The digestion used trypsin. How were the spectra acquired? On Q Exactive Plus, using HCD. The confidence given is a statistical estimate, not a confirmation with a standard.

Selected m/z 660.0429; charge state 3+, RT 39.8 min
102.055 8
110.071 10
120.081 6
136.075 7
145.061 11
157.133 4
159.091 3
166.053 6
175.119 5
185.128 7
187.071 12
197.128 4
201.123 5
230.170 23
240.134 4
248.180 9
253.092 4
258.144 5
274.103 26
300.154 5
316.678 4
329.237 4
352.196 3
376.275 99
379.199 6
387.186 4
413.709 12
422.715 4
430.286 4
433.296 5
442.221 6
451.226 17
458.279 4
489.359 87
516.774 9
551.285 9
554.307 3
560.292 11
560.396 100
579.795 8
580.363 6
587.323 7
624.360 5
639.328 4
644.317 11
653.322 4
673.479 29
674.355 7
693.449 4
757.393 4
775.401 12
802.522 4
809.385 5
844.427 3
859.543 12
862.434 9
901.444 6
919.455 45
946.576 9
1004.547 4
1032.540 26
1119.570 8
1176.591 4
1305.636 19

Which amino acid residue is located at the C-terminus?
Lysine [K].

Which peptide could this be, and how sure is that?
[TMT6plex]-VEESTSGLSGEIALK[TMT6plex] (very high, 99%)

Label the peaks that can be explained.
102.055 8 E immonium
110.071 10 ?
120.081 6 ?
136.075 7 ?
145.061 11 int SG
157.133 4 int IA-CO
159.091 3 ?
166.053 6 ?
175.119 5 ?
185.128 7 int IA
187.071 12 int GE
197.128 4 ?
201.123 5 int LS
230.170 23 cleaved tag
240.134 4 int SGL-H2O
248.180 9 ?
253.092 4 ?
258.144 5 int SGL
274.103 26 int SGE
300.154 5 int GEI
316.678 4 ?
329.237 4 b1
352.196 3 ?
376.275 99 y1
379.199 6 ?
387.186 4 int LSGE
413.709 12 ?
422.715 4 ?
430.286 4 a2
433.296 5 ?
442.221 6 ?
451.226 17 ?
458.279 4 b2
489.359 87 y2
516.774 9 ?
551.285 9 ?
554.307 3 ?
560.292 11 ?
560.396 100 y3
579.795 8 ?
580.363 6 ?
587.323 7 b3
624.360 5 ?
639.328 4 ?
644.317 11 ?
653.322 4 ?
673.479 29 y4
674.355 7 b4
693.449 4 ?
757.393 4 b5-H2O
775.401 12 b5
802.522 4 y5
809.385 5 ?
844.427 3 b6-H2O
859.543 12 y6
862.434 9 b6
901.444 6 b7-H2O
919.455 45 b7
946.576 9 y7
1004.547 4 a8
1032.540 26 b8
1119.570 8 b9
1176.591 4 b10
1305.636 19 b11

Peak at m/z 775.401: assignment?
m/z 775.401 is b5: the first 5 residues (VEEST), charge 1+.

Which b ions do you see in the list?
b1, b2, b3, b4, b5, b6, b7, b8, b9, b10 and b11.

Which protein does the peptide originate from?
AsmA domain-containing protein (DQK91_00745, A0A6P1ZL13), residues 213 to 227 (not unique: other genes encoding it, 1).